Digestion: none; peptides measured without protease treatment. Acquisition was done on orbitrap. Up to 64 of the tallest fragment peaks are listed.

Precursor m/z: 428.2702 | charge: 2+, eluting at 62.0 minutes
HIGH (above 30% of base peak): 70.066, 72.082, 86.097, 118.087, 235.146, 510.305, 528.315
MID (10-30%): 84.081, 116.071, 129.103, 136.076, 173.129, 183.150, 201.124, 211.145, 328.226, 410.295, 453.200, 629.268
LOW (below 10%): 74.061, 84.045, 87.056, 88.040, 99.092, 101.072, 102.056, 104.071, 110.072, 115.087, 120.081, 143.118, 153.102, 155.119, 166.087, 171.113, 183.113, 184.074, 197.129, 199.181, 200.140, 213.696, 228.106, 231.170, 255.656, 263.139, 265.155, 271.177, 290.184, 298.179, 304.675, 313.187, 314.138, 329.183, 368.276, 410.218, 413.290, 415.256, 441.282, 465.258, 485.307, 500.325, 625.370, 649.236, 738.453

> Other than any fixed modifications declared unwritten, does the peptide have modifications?
No, none to report.

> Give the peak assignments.
118.087 y1
231.170 y2
328.226 y3
415.256 y4
200.140 b2
271.177 b3
441.282 b5
528.315 b6
625.370 b7
313.187 b7++
738.453 b8
183.113 b2-NH3
510.305 b6-H2O
255.656 b6-H2O++
304.675 b7-NH3++
413.290 a5
143.118 internal-GL-CO
171.113 internal-GL
173.129 internal-LS-CO
183.150 internal-PL-CO
201.124 internal-LS
211.145 internal-PL
298.179 internal-LSP
329.183 internal-AGLS
70.066 imm. P
72.082 imm. V
84.081 imm. K-NH3
86.097 imm. L/I

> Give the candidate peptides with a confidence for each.
KAAGLSPLV
Assignment confidence: 0.99

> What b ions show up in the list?
b2, b3, b5, b6, b7 and b8.

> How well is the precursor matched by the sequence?
Compared with the calculated m/z (428.2686), the error amounts to +3.8 ppm.

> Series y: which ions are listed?
y1, y2, y3 and y4.